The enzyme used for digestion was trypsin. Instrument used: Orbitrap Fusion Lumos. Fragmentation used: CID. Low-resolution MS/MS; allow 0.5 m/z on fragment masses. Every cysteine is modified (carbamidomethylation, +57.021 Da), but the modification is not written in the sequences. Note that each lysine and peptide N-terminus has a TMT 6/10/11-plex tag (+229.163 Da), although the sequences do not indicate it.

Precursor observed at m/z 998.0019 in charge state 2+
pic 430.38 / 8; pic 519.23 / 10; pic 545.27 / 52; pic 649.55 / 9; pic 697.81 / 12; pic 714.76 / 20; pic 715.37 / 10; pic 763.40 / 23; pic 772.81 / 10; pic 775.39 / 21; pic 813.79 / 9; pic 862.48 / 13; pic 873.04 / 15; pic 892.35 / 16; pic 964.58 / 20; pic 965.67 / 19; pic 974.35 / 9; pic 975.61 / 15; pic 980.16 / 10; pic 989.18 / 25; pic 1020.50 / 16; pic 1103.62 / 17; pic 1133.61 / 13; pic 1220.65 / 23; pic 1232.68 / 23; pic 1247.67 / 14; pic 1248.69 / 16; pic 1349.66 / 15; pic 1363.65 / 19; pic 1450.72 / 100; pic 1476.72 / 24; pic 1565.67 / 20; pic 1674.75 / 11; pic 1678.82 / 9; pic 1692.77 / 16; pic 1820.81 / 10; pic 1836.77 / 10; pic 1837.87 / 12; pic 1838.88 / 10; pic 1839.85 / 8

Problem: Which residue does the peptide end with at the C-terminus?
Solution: R (arginine).

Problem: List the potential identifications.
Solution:
  SLDTESLQEMISEQR: secure

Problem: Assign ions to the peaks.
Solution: y4 (519.23), y6 (763.40), y7 (892.35), y8 (1020.50), y9 (1133.61), y10 (1220.65), y11 (1349.66), y12 (1450.72), y13 (1565.67), y14 (1678.82), b2 (430.38), b3 (545.27), b5 (775.39), b6 (862.48), b7 (975.61), b8 (1103.62), b9 (1232.68), b10 (1363.65), b11 (1476.72), b13 (1692.77), b14 (1820.81), b13-H2O (1674.75), precursor-H2O++ (989.18)

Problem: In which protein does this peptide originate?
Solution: E3 ubiquitin-protein ligase LRSAM1 (LRSAM1, Q6UWE0), residues 494 to 508.

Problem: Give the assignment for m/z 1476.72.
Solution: The ion at m/z 1476.72 is b11, corresponding to the first 11 residues (SLDTESLQEMI), charge 1+.

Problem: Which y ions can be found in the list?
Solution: y4, y6, y7, y8, y9, y10, y11, y12, y13 and y14.

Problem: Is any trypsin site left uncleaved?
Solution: None.